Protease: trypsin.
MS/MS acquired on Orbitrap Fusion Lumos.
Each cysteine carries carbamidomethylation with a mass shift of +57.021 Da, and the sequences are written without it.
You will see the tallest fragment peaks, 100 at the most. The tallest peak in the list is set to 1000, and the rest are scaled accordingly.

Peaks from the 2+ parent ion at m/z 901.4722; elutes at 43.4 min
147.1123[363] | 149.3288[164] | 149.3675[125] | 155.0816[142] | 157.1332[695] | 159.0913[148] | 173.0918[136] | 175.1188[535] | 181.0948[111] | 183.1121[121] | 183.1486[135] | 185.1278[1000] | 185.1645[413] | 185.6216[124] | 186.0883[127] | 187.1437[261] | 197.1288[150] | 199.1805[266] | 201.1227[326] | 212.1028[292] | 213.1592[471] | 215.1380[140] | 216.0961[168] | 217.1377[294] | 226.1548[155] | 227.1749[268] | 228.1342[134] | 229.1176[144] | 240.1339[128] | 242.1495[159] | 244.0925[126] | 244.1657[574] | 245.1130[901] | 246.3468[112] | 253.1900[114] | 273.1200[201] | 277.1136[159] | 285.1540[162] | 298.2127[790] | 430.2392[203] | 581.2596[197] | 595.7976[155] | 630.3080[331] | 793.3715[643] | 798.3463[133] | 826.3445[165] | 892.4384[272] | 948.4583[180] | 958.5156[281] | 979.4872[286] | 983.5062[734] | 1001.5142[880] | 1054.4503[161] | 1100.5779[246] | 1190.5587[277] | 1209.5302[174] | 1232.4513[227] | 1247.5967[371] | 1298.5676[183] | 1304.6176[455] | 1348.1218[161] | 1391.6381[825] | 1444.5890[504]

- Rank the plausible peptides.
  AIIISGGPNSVYAEDAPK, probability 0.99

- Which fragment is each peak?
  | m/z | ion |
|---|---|
| 147.1123 | y1 |
| 244.1657 | y2 |
| 630.3080 | y6 |
| 793.3715 | y7 |
| 892.4384 | y8 |
| 1190.5587 | y11 |
| 1247.5967 | y12 |
| 1304.6176 | y13 |
| 1391.6381 | y14 |
| 185.1278 | b2 |
| 298.2127 | b3 |
| 226.1548 | y2-H2O |
| 157.1332 | a2 |
| 212.1028 | int. GGP |

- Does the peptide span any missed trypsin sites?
  No site was missed.

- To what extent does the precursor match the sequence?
  Calculated m/z 901.4702 implies an error of +2.3 ppm.

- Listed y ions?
  y1, y2, y6, y7, y8, y11, y12, y13 and y14.

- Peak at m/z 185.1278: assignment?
  m/z 185.1278 = b2; the first 2 residues (AI), charge 1+.